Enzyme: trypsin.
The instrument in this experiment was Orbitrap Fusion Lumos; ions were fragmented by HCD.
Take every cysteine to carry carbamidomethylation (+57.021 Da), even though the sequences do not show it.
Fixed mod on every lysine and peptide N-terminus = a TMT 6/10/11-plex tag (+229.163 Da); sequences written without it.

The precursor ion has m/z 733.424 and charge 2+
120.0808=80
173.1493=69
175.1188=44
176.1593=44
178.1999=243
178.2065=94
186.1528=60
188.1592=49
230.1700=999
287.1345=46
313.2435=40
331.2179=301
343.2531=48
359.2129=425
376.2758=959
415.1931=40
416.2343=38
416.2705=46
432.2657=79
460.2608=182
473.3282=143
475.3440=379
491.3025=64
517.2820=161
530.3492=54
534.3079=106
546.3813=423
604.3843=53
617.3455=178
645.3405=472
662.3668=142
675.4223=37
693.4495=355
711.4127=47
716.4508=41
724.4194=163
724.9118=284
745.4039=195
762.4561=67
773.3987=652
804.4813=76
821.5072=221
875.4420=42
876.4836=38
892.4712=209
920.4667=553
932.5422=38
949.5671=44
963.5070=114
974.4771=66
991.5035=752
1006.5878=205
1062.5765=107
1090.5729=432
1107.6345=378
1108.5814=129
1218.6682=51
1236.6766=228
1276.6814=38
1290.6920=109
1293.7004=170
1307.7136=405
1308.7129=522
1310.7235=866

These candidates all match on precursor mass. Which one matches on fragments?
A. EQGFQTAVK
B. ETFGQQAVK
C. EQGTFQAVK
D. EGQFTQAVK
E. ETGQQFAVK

Candidate E.

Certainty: near certain
Ion assignments: {"tag ion": 230.1700, "y1": 376.2758, "b7": 991.5035, "b5": 773.3987, "b6": 920.4667, "b4": 645.3405, "b8": 1090.5729, "b1": 359.2129, "y3": 546.3813, "y2": 475.3440, "y8": 1107.6345, "y4": 693.4495, "a1": 331.2179, "prec-NH3++": 724.9118, "y5": 821.5072, "a6": 892.4712, "y7": 1006.5878, "a5": 745.4039, "b2": 460.2608, "a4": 617.3455, "prec-H2O++": 724.4194, "b3": 517.2820, "a7": 963.5070, "a8": 1062.5765, "immonium F": 120.0808, "a2": 432.2657, "y5-NH3": 804.4813, "b7-NH3": 974.4771, "int TGQ": 287.1345, "y6": 949.5671, "int TGQQ": 415.1931, "y6-NH3": 932.5422}